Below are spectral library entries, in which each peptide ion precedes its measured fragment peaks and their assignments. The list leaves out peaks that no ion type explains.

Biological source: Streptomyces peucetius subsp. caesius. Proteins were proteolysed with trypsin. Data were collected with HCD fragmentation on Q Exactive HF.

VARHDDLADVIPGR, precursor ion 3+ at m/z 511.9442
110.0714,"229"[immonium H] 155.0815,"125"[PG internal] 175.1192,"679"[y1] 312.1655,"362"[y3-NH3] 329.1935,"932"[y3] 347.6678,"1000"[b6++] 404.2085,"251"[b7++] 442.2785,"502"[y4]
497.2422,"632"[b9++] 541.3481,"434"[y5] 656.3719,"512"[y6] 694.3274,"567"[b6] 727.4081,"237"[y7] 993.4767,"284"[b9]
Probability: 0.99

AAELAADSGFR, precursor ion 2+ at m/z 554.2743
84.0450,"155"[immonium E-H2O] 86.0970,"536"[immonium L/I] 102.0555,"414"[immonium E] 115.0870,"608"[a2] 120.0812,"130"[immonium F] 143.0817,"1000"[b2] 157.1334,"364"[LA-CO internal] 158.0922,"102"[y1-NH3]
175.1191,"406"[y1] 185.1284,"241"[LA internal] 201.0869,"138"[AE internal] 215.1390,"235"[EL-CO internal] 243.1341,"118"[EL internal] 272.1247,"505"[b3] 385.2078,"108"[b4] 466.2415,"698"[y4]
581.2705,"273"[y5] 652.3062,"553"[y6] 723.3430,"925"[y7] 836.4210,"334"[y8] 965.4678,"94"[y9]
Probability: 0.99

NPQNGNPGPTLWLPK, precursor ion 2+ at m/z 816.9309
129.1024,"324"[y1-H2O] 130.0867,"133"[y1-NH3] 147.1127,"245"[y1] 155.0819,"126"[PG internal] 159.0919,"299"[immonium W] 195.0761,"168"[b2-NH3] 226.1193,"166"[PQ internal] 226.1553,"214"[y2-H2O]
243.1093,"134"[QN internal] 244.1658,"1000"[y2] 323.1339,"168"[b3-NH3] 340.1631,"234"[b3] 357.2501,"205"[y3] 466.2672,"148"[PGPTL internal] 494.1994,"156"[b5-NH3] 511.2299,"162"[b5]
652.3459,"146"[PGPTLW internal] 854.5040,"102"[y7] 1008.5906,"626"[y9] 1293.6842,"135"[y12]
Probability: 0.99